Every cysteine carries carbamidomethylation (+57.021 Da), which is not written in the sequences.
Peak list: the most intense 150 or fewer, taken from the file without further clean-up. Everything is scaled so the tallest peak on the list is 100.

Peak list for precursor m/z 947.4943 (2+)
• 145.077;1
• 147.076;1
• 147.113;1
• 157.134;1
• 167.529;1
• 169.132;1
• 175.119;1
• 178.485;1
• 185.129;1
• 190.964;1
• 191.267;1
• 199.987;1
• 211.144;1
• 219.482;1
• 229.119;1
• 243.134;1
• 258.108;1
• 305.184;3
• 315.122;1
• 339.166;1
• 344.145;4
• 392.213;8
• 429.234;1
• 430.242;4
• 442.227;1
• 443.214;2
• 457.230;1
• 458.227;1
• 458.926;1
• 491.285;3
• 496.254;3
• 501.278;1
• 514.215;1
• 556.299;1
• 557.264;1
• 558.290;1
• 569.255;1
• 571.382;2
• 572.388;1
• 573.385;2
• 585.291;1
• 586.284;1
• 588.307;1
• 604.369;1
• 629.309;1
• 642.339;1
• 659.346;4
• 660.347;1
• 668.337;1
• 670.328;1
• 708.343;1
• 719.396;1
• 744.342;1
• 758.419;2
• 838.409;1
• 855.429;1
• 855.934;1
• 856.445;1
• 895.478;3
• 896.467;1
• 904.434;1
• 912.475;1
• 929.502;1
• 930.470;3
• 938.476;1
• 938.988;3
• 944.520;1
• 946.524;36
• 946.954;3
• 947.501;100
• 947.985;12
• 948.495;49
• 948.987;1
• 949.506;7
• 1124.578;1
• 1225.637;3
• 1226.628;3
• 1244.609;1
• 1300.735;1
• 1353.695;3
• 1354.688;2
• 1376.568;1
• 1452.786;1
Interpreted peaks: 157.134 = a2, 175.119 = y1, 185.129 = b2, 430.242 = y4, 442.227 = b4, 501.278 = y5, 588.307 = y6, 659.346 = y7, 660.347 = y7 M+1, 668.337 = y13-H2O^2, 758.419 = y8, 855.429 = y16^2, 855.934 = y16^2 M+1, 895.478 = y9, 938.476 = prec-H2O^2, 938.988 = prec-NH3^2, 1124.578 = y11, 1225.637 = y12, 1353.695 = y13, 1354.688 = y13 M+1
Suggested sequence: AIEQVQTQTHVASAPASR (prob. 0.99)
Formula: C79H132N26O28
Monoisotopic mass: 1892.9704 Da
Error: +1.9 ppm
Matched intensity: 12%
Order not shown by the fragments: A1-I2, E3-Q4, Q8-T9, P15-S17

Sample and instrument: Derived from Homo sapiens. Experimental condition: strain: K562; treatment: none (nuclear proteome); extract: nuclear extract, FASP digest; method: label-free, UPS2 spike-in. The experiment used HCD for fragmentation.